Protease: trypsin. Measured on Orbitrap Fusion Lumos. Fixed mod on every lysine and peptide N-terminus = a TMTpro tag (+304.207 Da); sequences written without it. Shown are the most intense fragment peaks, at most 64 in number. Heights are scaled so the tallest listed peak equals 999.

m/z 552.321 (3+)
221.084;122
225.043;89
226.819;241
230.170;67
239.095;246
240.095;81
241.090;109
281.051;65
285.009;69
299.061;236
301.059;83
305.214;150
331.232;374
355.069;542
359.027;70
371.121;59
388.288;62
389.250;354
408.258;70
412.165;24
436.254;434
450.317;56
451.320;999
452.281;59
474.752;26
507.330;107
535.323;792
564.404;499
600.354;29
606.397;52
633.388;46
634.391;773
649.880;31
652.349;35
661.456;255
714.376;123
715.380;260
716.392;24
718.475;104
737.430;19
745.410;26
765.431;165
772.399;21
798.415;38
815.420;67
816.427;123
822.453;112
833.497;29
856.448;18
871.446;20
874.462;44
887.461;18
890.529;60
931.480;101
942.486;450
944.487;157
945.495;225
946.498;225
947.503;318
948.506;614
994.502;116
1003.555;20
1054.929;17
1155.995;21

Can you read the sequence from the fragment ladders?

Neutral mass 1653.941 Da (precursor m/z 552.321, 3+).

y ladder, read from the C-terminal end, beginning with water plus a proton (19.018):
y1 451.320: +432.302 = K(+304.21)
y2 564.404: +113.084 = L/I
y3 661.456: +97.052 = P
y4 718.475: +57.019 = G
y5 833.497: +115.022 = a mass that would fit D
y6 890.529: +57.032 = G
Step from the last y ion to MH+: 764.42 = a stretch of undetermined residues

With a proton (1.007) as the starting point, the b ladder from the N-terminus reads:
b1 436.254: +435.247 = M with the terminal +304.21
b2 535.323: +99.069 = V
b3 634.391: +99.068 = V
b4 765.431: +131.040 = M
b5 822.453: +57.022 = G
b7 994.502: +172.049 = a gap consistent with D + G
From the last b ion up to MH+ less water: 642.44 = a stretch of undetermined residues

Partial sequence: MVVMG<gap 115.022>GPLK. I and L are not distinguished.

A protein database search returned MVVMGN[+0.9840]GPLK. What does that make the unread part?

115.022 Da is N[+0.9840], whose residues add up to 115.027.
Peptide mass: 1653.944 Da (calculated).

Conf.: 0.99
Fragment annotation:
y1 451.320
y2 564.404
y3 661.456
y3^2+ 331.232
y4 718.475
y5 833.497
y6 890.529
b1 436.254
b2 535.323
b3 634.391
b4 765.431
b5 822.453
b7 994.502
a1 408.258
a2 507.330
a3 606.397
cleaved tag 305.214